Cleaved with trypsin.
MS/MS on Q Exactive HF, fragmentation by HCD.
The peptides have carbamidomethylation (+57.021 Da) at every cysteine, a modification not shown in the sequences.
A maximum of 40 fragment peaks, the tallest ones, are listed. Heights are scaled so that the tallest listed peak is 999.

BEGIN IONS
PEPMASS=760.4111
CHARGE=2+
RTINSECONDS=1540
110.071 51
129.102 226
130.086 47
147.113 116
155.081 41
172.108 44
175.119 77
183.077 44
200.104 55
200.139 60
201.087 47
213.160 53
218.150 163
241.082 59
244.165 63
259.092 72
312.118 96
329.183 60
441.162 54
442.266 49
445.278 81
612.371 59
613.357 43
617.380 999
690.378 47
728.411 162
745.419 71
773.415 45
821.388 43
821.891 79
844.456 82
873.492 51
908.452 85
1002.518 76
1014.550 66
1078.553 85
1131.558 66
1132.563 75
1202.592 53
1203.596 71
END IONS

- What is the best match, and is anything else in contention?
  KAEIGIAM(+15.99)GSGTAVAK - 0.99

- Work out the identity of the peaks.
  y1 147.11, y2 218.15, y8 690.38, y10 908.45, y12 1078.55, b2 200.14, b3 329.18, b4 442.27, b6 612.37, b12 1132.56, b13 1203.60, y1-H2O 129.10, y1-NH3 130.09, y9-CH4SO 773.42, y10-CH4SO 844.46, precursor-CH4SO(2+) 728.41